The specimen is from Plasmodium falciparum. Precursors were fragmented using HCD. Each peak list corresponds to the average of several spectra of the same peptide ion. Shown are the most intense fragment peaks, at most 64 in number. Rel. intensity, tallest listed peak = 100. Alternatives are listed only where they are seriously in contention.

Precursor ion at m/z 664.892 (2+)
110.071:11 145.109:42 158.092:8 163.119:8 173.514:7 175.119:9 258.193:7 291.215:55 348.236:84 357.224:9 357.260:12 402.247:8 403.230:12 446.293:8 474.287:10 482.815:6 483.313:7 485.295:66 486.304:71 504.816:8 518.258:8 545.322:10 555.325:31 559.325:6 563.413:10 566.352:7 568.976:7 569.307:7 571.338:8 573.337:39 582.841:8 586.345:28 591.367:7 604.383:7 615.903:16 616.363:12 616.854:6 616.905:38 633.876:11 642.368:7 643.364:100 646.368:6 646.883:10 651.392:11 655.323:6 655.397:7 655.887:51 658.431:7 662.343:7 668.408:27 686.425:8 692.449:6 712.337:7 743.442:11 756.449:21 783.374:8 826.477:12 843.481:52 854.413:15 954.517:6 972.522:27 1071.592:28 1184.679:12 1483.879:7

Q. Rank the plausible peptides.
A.
1. (+144.10)-IVESLGTHGK(+144.10) (0.99)

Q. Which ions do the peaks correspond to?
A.
ion	m/z
H immonium	110.07
cleaved tag	145.11
b1	258.19
y1	291.22
y2	348.24
b2	357.26
y3	485.30
b3	486.30
b4-H2O	555.33
b4	573.34
y4	586.35
y5	643.36
precursor-H2O++	655.89
a5	658.43
b5-H2O	668.41
b5	686.43
b6	743.44
y6	756.45
b7-H2O	826.48
y7	843.48
y8-H2O	954.52
y8	972.52
y9	1071.59

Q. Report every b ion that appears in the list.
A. b1, b2, b3, b4, b5 and b6.